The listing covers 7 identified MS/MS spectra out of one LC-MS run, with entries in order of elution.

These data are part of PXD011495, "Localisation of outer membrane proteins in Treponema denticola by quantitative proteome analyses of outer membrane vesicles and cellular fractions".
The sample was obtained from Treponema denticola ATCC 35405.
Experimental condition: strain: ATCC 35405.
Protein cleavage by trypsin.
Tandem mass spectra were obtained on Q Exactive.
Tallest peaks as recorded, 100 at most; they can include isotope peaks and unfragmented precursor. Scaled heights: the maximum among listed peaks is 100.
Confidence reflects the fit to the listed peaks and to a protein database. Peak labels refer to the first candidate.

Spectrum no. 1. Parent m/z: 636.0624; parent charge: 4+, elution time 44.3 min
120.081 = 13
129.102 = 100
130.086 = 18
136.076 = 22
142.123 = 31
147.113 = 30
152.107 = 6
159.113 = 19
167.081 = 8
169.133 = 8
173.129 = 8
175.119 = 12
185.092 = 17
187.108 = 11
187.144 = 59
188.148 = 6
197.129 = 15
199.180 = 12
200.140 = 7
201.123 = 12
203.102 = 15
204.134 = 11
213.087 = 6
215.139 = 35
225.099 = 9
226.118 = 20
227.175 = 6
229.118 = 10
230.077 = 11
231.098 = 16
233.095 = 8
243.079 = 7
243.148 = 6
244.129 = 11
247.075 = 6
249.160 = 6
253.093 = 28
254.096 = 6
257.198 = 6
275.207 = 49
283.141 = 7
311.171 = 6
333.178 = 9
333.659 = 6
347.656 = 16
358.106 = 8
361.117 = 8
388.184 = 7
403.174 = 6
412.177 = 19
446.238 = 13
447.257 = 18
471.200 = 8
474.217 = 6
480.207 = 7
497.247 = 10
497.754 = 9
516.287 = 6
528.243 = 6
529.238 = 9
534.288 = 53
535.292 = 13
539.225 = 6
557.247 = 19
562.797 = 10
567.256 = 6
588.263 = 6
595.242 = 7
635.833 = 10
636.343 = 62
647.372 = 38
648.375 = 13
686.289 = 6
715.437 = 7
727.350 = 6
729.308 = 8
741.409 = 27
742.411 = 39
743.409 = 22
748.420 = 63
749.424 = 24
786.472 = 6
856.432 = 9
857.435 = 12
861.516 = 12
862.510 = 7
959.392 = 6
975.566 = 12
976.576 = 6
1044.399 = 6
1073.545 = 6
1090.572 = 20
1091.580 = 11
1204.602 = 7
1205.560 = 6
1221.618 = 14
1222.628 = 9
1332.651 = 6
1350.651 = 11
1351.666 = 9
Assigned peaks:
| m/z | ion |
|---|---|
| 129.102 | y1-H2O |
| 130.086 | y1-NH3 |
| 147.113 | y1 |
| 187.108 | y3-NH3++ |
| 187.144 | a2 |
| 188.148 | a2 13C |
| 197.129 | b2-H2O |
| 215.139 | b2 |
| 257.198 | y2-H2O |
| 275.207 | y2 |
| 361.117 | int MDN |
| 388.184 | int SGDK |
| 447.257 | y4 |
| 534.288 | y5 |
| 535.292 | y5 13C |
| 647.372 | y6 |
| 648.375 | y6 13C |
| 748.420 | y7 |
| 749.424 | y7 13C |
| 861.516 | y8 |
| 1073.545 | y10-NH3 |
| 1090.572 | y10 |
| 1091.580 | y10 13C |
| 1204.602 | y11-NH3 |
| 1221.618 | y11 |
| 1222.628 | y11 13C |
| 1332.651 | y12-H2O |
| 1350.651 | y12 |
| 1351.666 | y12 13C |
Proposed sequence: ITENKDGTGSSVEMDNLTLSGDKK at M+2 [near certain]
Calculated mass: 2538.2119 Da | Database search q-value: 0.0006 | Organism: Treponema denticola

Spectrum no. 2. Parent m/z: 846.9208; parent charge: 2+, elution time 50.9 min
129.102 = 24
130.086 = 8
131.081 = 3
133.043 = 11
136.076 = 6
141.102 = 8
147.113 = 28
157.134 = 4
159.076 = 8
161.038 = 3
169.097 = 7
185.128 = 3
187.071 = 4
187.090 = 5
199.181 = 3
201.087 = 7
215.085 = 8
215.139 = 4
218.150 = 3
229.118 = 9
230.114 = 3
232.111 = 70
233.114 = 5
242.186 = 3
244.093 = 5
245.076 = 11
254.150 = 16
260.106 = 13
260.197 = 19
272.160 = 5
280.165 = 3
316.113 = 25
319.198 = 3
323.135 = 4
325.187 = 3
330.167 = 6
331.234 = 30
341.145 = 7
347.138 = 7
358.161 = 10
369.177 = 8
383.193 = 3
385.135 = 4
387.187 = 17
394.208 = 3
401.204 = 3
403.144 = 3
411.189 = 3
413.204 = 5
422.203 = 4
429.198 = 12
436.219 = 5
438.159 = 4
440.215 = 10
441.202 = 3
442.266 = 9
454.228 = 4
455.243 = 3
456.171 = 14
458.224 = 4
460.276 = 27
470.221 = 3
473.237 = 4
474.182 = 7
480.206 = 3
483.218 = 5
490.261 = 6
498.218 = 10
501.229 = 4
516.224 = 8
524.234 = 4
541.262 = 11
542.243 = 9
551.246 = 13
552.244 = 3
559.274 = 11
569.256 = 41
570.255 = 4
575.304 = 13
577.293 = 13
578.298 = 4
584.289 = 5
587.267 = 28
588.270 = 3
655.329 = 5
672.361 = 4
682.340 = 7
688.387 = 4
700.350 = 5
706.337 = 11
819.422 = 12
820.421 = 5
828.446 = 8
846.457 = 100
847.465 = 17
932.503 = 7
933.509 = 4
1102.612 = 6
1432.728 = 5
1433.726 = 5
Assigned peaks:
| m/z | ion |
|---|---|
| 129.102 | y1-H2O |
| 130.086 | y1-NH3 |
| 133.043 | a1 |
| 147.113 | y1 |
| 218.150 | y2 |
| 232.111 | a2 |
| 233.114 | a2 13C |
| 244.093 | int GGE |
| 260.106 | b2 |
| 319.198 | y3 |
| 330.167 | int IES |
| 347.138 | b3 |
| 387.187 | int IESG |
| 473.237 | y5-NH3 |
| 490.261 | y5 |
| 577.293 | y6 |
| 578.298 | y6 13C |
| 706.337 | y7 |
| 819.422 | y8 |
| 820.421 | y8 13C |
| 932.503 | y9 |
| 933.509 | y9 13C |
| 1102.612 | y11 |
| 1432.728 | y15 |
| 1433.726 | y15 13C |
Proposed sequence: C[Carbamidomethyl]VSGGEGLIIESGNTAK at M+1 [near certain]
Calculated mass: 1690.8196 Da | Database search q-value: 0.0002 | Organism: Treponema denticola

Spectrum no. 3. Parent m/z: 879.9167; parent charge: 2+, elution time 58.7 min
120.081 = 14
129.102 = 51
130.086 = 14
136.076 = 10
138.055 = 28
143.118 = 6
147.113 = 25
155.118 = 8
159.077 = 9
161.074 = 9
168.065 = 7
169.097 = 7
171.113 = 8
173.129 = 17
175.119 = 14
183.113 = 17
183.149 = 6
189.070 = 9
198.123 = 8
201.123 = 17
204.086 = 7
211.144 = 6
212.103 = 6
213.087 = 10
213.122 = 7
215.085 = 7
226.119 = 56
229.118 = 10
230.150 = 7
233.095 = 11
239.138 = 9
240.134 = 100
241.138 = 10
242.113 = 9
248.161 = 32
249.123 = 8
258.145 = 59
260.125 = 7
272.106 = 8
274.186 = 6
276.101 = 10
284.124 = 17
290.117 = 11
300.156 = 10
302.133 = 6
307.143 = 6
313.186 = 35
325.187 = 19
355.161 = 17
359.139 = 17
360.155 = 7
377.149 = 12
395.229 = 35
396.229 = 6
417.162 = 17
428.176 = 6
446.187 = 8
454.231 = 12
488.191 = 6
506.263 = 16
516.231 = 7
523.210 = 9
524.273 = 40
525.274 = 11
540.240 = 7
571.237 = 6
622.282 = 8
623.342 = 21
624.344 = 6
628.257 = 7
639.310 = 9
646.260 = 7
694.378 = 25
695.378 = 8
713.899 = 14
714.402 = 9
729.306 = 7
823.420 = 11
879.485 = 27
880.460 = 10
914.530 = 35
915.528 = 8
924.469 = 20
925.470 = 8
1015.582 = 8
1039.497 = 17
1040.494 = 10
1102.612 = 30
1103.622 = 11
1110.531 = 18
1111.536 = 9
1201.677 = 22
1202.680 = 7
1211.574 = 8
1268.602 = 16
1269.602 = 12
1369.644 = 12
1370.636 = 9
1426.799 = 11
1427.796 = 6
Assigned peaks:
| m/z | ion |
|---|---|
| 120.081 | F immonium |
| 129.102 | y1-H2O |
| 130.086 | y1-NH3 |
| 143.118 | int AV-CO |
| 147.113 | y1 |
| 159.077 | int TG |
| 161.074 | int GM-CO |
| 171.113 | int AV |
| 173.129 | a2 |
| 183.113 | b2-H2O |
| 189.070 | int GM |
| 201.123 | b2 |
| 215.085 | int MT-H2O |
| 229.118 | int VE |
| 230.150 | a3 |
| 233.095 | int MT |
| 240.134 | b3-H2O |
| 241.138 | b3-H2O 13C |
| 242.113 | int TGT-H2O |
| 248.161 | y2 |
| 249.123 | int FT |
| 258.145 | b3 |
| 260.125 | int TGT |
| 272.106 | int GMT-H2O |
| 276.101 | int SGM |
| 284.124 | int TEA-H2O |
| 290.117 | int GMT |
| 300.156 | int EAV |
| 302.133 | int TEA |
| 377.149 | int SGMT |
| 395.229 | y3 |
| 396.229 | y3 13C |
| 417.162 | int ADTE |
| 506.263 | y4-H2O |
| 524.273 | y4 |
| 525.274 | y4 13C |
| 623.342 | y5 |
| 624.344 | y5 13C |
| 694.378 | y6 |
| 695.378 | y6 13C |
| 823.420 | y7 |
| 924.469 | y8 |
| 925.470 | y8 13C |
| 1039.497 | y9 |
| 1040.494 | y9 13C |
| 1110.531 | y10 |
| 1111.536 | y10 13C |
| 1211.574 | y11 |
| 1268.602 | y12 |
| 1269.602 | y12 13C |
| 1369.644 | y13 |
| 1370.636 | y13 13C |
Proposed sequence: LSGMTGTADTEAVEFTK at M+1 [near certain]
Calculated mass: 1756.8189 Da | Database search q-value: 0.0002 | Organism: Treponema denticola

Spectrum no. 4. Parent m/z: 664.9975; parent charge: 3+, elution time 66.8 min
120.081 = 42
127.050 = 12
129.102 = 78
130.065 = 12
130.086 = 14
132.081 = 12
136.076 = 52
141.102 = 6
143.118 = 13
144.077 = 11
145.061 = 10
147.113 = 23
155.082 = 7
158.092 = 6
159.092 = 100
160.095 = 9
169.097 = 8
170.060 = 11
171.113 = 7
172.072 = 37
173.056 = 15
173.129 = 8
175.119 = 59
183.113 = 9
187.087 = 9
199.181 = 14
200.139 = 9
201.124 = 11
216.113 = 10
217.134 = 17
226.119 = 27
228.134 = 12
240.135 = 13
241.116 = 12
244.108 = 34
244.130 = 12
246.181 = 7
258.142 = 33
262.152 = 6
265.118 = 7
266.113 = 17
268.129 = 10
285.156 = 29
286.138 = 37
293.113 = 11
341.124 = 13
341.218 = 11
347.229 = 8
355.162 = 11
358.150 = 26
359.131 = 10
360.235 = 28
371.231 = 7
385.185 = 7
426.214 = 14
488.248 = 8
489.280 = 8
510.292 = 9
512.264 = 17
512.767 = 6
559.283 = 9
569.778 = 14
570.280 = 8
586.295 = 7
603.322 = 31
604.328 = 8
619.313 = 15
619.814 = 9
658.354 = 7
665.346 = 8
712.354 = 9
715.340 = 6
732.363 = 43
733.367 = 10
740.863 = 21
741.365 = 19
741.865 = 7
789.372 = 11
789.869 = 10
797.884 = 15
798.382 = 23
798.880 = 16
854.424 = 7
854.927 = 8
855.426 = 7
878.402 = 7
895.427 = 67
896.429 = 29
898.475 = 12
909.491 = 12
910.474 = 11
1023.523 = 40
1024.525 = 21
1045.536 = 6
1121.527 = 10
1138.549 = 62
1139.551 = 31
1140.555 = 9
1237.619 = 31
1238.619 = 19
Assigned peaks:
| m/z | ion |
|---|---|
| 136.076 | Y immonium |
| 143.118 | int GL-CO |
| 144.077 | int NG-CO |
| 145.061 | a2 |
| 158.092 | y1-NH3 |
| 159.092 | W immonium |
| 160.095 | W immonium 13C |
| 171.113 | int GL |
| 172.072 | int NG |
| 173.056 | b2 |
| 175.119 | y1 |
| 200.139 | int LN-CO |
| 216.113 | int GW-CO |
| 228.134 | int LN |
| 244.108 | int GW |
| 244.130 | int DK |
| 258.142 | a3 |
| 265.118 | int YE-CO |
| 268.129 | b3-H2O |
| 285.156 | int LNG |
| 286.138 | b3 |
| 293.113 | int YE |
| 341.218 | int LLN |
| 358.150 | int NGW |
| 360.235 | y3 |
| 489.280 | y4 |
| 512.264 | y8++ |
| 512.767 | y8++ 13C |
| 569.778 | y9++ |
| 570.280 | y9++ 13C |
| 586.295 | y5-NH3 |
| 603.322 | y5 |
| 604.328 | y5 13C |
| 619.313 | y10++ |
| 619.814 | y10++ 13C |
| 712.354 | y11++ |
| 715.340 | y6-NH3 |
| 732.363 | y6 |
| 733.367 | y6 13C |
| 740.863 | y12++ |
| 741.365 | y12++ 13C |
| 741.865 | y12++ 13C2 |
| 789.372 | y13-NH3++ |
| 789.869 | y13-NH3++ 13C |
| 797.884 | y13++ |
| 798.382 | y13++ 13C |
| 798.880 | y13++ 13C2 |
| 854.424 | y14++ |
| 854.927 | y14++ 13C |
| 855.426 | y14++ 13C2 |
| 878.402 | y7-NH3 |
| 895.427 | y7 |
| 896.429 | y7 13C |
| 1023.523 | y8 |
| 1024.525 | y8 13C |
| 1121.527 | y9-NH3 |
| 1138.549 | y9 |
| 1139.551 | y9 13C |
| 1140.555 | y9 13C2 |
| 1237.619 | y10 |
| 1238.619 | y10 13C |
Proposed sequence: N[Deamidated]GLLNGWVDKYENEGKR [very likely]
Calculated mass: 1991.9701 Da | Organism: Treponema denticola

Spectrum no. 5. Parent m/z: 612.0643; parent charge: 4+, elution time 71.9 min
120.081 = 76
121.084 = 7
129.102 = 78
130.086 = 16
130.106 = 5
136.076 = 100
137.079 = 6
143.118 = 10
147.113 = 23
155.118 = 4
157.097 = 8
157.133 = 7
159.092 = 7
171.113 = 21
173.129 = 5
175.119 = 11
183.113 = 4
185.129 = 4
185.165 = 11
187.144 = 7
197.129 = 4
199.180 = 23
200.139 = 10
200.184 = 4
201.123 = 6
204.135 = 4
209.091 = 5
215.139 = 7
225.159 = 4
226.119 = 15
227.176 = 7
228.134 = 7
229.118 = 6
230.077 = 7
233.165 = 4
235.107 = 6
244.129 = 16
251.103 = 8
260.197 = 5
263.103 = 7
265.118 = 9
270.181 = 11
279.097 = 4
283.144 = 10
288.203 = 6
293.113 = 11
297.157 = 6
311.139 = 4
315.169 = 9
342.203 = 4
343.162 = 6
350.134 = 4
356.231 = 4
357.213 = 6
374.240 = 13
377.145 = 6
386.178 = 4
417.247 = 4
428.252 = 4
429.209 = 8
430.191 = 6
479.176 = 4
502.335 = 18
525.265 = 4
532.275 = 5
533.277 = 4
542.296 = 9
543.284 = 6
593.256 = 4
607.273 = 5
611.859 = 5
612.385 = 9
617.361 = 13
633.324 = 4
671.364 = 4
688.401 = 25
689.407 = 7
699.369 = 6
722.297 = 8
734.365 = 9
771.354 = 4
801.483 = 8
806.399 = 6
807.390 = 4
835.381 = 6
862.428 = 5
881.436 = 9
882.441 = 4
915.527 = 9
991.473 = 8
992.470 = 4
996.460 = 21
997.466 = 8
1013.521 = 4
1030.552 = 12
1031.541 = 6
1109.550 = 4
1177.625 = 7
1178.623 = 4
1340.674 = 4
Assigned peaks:
| m/z | ion |
|---|---|
| 120.081 | F immonium |
| 121.084 | F immonium 13C |
| 129.102 | y1-H2O |
| 130.086 | y1-NH3 |
| 130.106 | y1-H2O 13C |
| 136.076 | Y immonium |
| 137.079 | Y immonium 13C |
| 143.118 | a2 |
| 147.113 | y1 |
| 157.097 | int GV |
| 157.133 | int LA-CO |
| 171.113 | b2 |
| 185.129 | int LA |
| 200.139 | int KA |
| 201.123 | int ID-CO |
| 228.134 | int NL |
| 229.118 | int ID |
| 230.077 | int DN |
| 235.107 | int FD-CO |
| 244.129 | int DK |
| 251.103 | int DY-CO |
| 260.197 | y2 |
| 263.103 | int FD |
| 265.118 | int YE-CO |
| 270.181 | b3 |
| 279.097 | int DY |
| 283.144 | int YF-CO |
| 293.113 | int YE |
| 311.139 | int YF |
| 315.169 | int DKA |
| 343.162 | int DNL |
| 350.134 | int ADY |
| 356.231 | y3-H2O |
| 357.213 | y3-NH3 |
| 374.240 | y3 |
| 377.145 | int FDN |
| 428.252 | int IDKA |
| 429.209 | int ADKN |
| 430.191 | int DKAD |
| 479.176 | int ADYE |
| 502.335 | y4 |
| 617.361 | y5 |
| 688.401 | y6 |
| 689.407 | y6 13C |
| 801.483 | y7 |
| 915.527 | y8 |
| 1013.521 | y9-NH3 |
| 1030.552 | y9 |
| 1177.625 | y10 |
| 1178.623 | y10 13C |
| 1340.674 | y11 |
Proposed sequence: LGVIDKADYEYFDNLADKNIK at M+1 [near certain]
Calculated mass: 2443.2271 Da | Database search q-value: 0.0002 | Organism: Treponema denticola

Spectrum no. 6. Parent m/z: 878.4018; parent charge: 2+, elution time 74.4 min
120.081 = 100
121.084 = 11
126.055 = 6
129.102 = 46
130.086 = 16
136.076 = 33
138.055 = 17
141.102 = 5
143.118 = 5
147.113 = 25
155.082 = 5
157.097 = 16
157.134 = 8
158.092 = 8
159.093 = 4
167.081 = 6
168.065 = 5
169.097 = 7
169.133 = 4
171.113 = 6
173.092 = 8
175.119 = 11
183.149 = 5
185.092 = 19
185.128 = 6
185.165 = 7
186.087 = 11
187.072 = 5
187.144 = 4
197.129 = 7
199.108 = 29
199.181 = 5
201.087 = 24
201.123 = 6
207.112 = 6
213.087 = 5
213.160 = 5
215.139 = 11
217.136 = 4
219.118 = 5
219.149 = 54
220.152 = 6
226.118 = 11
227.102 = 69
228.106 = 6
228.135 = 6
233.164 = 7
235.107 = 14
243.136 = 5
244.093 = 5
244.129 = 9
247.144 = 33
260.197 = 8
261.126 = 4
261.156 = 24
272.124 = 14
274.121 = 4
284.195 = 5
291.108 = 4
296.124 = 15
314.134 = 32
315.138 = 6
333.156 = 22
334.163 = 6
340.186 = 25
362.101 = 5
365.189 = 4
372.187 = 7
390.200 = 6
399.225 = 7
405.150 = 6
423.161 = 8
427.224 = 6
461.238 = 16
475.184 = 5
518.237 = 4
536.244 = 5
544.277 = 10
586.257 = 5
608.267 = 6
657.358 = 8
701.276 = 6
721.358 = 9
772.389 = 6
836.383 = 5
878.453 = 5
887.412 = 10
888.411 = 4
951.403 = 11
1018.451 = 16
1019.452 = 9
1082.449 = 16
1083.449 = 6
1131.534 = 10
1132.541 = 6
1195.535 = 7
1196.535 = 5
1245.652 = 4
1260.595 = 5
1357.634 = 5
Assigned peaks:
| m/z | ion |
|---|---|
| 120.081 | F immonium |
| 121.084 | F immonium 13C |
| 129.102 | y1-H2O |
| 130.086 | y1-NH3 |
| 147.113 | y1 |
| 219.149 | a2 |
| 220.152 | a2 13C |
| 244.129 | y2-NH3 |
| 247.144 | b2 |
| 261.156 | y2 |
| 296.124 | int SPE-H2O |
| 314.134 | int SPE |
| 315.138 | int SPE 13C |
| 340.186 | int PEI |
| 362.101 | int MDD |
| 372.187 | y3-H2O |
| 390.200 | y3 |
| 461.238 | y4 |
| 475.184 | int IMDD |
| 544.277 | y5-CH4SO |
| 586.257 | int PEIMD |
| 608.267 | y5 |
| 657.358 | y6-CH4SO |
| 721.358 | y6 |
| 772.389 | y7-CH4SO |
| 836.383 | y7 |
| 887.412 | y8-CH4SO |
| 888.411 | y8-CH4SO 13C |
| 951.403 | y8 |
| 1018.451 | y9-CH4SO |
| 1019.452 | y9-CH4SO 13C |
| 1082.449 | y9 |
| 1083.449 | y9 13C |
| 1131.534 | y10-CH4SO |
| 1132.541 | y10-CH4SO 13C |
| 1195.535 | y10 |
| 1196.535 | y10 13C |
| 1357.634 | y12-CH4SO |
Proposed sequence: VFSPEIMDDLM[Oxidation]AENK at M+1 [near certain]
Calculated mass: 1753.7903 Da | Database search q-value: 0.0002 | Organism: Treponema denticola

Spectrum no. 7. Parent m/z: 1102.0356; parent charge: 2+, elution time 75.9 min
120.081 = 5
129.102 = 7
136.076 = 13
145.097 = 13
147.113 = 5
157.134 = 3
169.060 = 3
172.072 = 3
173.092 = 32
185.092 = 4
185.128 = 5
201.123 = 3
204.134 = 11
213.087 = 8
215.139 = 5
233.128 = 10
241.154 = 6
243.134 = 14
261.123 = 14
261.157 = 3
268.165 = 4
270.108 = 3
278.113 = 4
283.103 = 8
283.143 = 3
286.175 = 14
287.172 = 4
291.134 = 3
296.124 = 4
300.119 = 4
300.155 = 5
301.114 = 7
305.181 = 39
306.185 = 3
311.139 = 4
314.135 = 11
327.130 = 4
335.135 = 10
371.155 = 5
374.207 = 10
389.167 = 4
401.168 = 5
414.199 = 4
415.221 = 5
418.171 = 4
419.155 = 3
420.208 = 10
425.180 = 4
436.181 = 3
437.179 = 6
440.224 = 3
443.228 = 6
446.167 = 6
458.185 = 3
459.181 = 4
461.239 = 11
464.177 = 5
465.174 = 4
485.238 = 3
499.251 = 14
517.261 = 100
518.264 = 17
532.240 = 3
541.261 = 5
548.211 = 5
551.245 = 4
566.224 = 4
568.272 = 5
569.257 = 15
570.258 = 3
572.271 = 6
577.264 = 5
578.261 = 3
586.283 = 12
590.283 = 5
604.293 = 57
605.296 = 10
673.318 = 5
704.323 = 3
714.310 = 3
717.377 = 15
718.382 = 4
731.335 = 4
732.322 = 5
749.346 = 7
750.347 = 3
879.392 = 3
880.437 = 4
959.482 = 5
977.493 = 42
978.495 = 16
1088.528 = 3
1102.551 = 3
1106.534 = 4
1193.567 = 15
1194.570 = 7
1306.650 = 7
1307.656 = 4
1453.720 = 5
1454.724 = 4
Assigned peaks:
| m/z | ion |
|---|---|
| 120.081 | F immonium |
| 129.102 | y1-H2O |
| 136.076 | Y immonium |
| 145.097 | a2 |
| 147.113 | y1 |
| 157.134 | int AL-CO |
| 172.072 | int GN |
| 173.092 | b2 |
| 185.092 | int SP |
| 185.128 | int AL |
| 201.123 | int IS |
| 204.134 | y2 |
| 213.087 | int PD |
| 215.139 | int LE-CO |
| 233.128 | int PY-CO |
| 243.134 | int LE |
| 261.123 | int PY |
| 261.157 | int FI |
| 268.165 | b3-H2O |
| 278.113 | int NY |
| 283.103 | int EGN-H2O |
| 283.143 | int YF-CO |
| 286.175 | b3 |
| 287.172 | y3-H2O |
| 296.124 | int SEP-H2O |
| 300.119 | int SPD |
| 300.155 | int LEG |
| 301.114 | int EGN |
| 305.181 | y3 |
| 306.185 | y3 13C |
| 311.139 | int YF |
| 314.135 | int SEP |
| 335.135 | int GNY |
| 371.155 | int PDTG |
| 374.207 | int PYL |
| 401.168 | int SPDT |
| 414.199 | int LEGN |
| 415.221 | b4 |
| 420.208 | y4 |
| 425.180 | int NYF |
| 461.239 | int PYLS |
| 464.177 | int EGNY |
| 499.251 | y5-H2O |
| 517.261 | y5 |
| 518.264 | y5 13C |
| 568.272 | b6-H2O |
| 569.257 | b6-NH3 |
| 570.258 | b6-NH3 13C |
| 586.283 | b6 |
| 604.293 | y6 |
| 605.296 | y6 13C |
| 673.318 | int PYLSPD |
| 717.377 | y7 |
| 718.382 | y7 13C |
| 731.335 | b7-H2O |
| 732.322 | b7-NH3 |
| 749.346 | b7 |
| 750.347 | b7 13C |
| 879.392 | b8-NH3 |
| 880.437 | y8 |
| 959.482 | y9-H2O |
| 977.493 | y9 |
| 978.495 | y9 13C |
| 1088.528 | y10-H2O |
| 1106.534 | y10 |
| 1193.567 | y11 |
| 1194.570 | y11 13C |
| 1306.650 | y12 |
| 1307.656 | y12 13C |
| 1453.720 | y13 |
| 1454.724 | y13 13C |
Proposed sequence: TALEGNYFISEPYLSPDTGK at M+1 [near certain]
Calculated mass: 2201.0528 Da | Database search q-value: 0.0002 | Organism: Treponema denticola